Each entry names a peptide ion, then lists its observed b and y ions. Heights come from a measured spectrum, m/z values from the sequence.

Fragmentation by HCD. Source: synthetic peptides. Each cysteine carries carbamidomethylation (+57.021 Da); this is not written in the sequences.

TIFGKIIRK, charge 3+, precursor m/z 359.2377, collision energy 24
(714.498,41) (y_6)
(657.477,15) (y_5)
(529.382,76) (y_4)
(487.829,102) (y_8^2)
(465.300,3) (b_8^2)
(431.287,1000) (y_7^2)
(416.298,48) (y_3)
(357.753,102) (y_6^2)
(329.242,41) (y_5^2)
(303.214,10) (y_2)
(265.195,10) (y_4^2)
(215.139,68) (b_2)
(147.113,6) (y_1)

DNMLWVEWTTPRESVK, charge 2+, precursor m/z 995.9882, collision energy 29
(1517.775,672) (y_12)
(1331.695,1000) (y_11)
(1232.627,898) (y_10)
(1103.584,735) (y_9)
(938.475,126) (y_15^2)
(917.505,526) (y_8)
(881.453,112) (y_14^2)
(816.457,395) (y_7)
(759.391,349) (y_12^2)
(715.410,524) (y_6)
(660.281,430) (b_5)
(474.202,553) (b_4)
(361.118,910) (b_3)
(230.077,651) (b_2)
(147.113,63) (y_1)

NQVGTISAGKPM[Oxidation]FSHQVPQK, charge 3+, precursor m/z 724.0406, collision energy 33
(1557.784,28) (y_14)
(1214.599,224) (y_10)
(970.510,46) (y_8)
(964.507,208) (y_18^2)
(914.972,263) (y_17^2)
(886.462,43) (y_16^2)
(835.938,82) (y_15^2)
(823.442,31) (y_7)
(779.396,277) (y_14^2)
(735.880,69) (y_13^2)
(700.362,57) (b_7)
(700.361,57) (y_12^2)
(674.340,11) (b_13^2)
(671.850,28) (y_11^2)
(607.803,75) (y_10^2)
(599.351,29) (y_5)
(500.246,23) (b_5)
(471.293,89) (y_4)
(399.199,33) (b_4)
(372.224,1000) (y_3)
(342.177,300) (b_3)
(275.171,46) (y_2)
(243.109,969) (b_2)
(147.113,46) (y_1)

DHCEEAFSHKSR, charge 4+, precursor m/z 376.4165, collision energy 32
(614.337,623) (y_5)
(542.166,354) (b_4)
(527.305,534) (y_4)
(481.246,147) (y_8^2)
(416.725,483) (y_7^2)
(413.124,581) (b_3)
(390.246,918) (y_3)
(381.206,730) (y_6^2)
(307.672,918) (y_5^2)
(264.156,1000) (y_4^2)
(262.151,451) (y_2)
(253.093,976) (b_2)
(175.119,306) (y_1)

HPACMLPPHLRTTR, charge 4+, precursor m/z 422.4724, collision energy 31
(783.458,16) (y_6)
(710.311,19) (b_6)
(597.227,198) (b_5)
(545.828,54) (y_9^2)
(489.286,1000) (y_8^2)
(466.187,246) (b_4)
(440.759,322) (y_7^2)
(392.233,61) (y_6^2)
(326.526,34) (y_8^3)
(306.156,15) (b_3)
(235.119,102) (b_2)
(233.597,15) (b_4^2)
(175.119,134) (y_1)

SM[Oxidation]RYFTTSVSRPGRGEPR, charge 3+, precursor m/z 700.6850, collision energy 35
(1011.544,24) (y_9)
(914.942,42) (b_16^2)
(855.440,93) (y_15^2)
(850.420,29) (b_15^2)
(773.908,59) (y_14^2)
(768.411,110) (y_7)
(666.822,32) (b_11^2)
(649.850,39) (y_12^2)
(599.326,36) (y_11^2)
(462.760,22) (y_8^2)
(458.236,51) (y_4)
(401.214,19) (y_3)
(391.176,17) (b_3)
(384.709,28) (y_7^2)
(272.172,1000) (y_2)
(235.075,19) (b_2)
(175.119,226) (y_1)

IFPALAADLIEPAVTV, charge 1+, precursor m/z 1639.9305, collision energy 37
(912.519,105) (b_9)
(799.435,261) (b_8)
(684.408,148) (b_7)
(613.371,321) (b_6)
(486.292,164) (y_5)
(429.250,981) (b_4)
(358.213,387) (b_3)
(261.160,1000) (b_2)
(219.134,228) (y_2)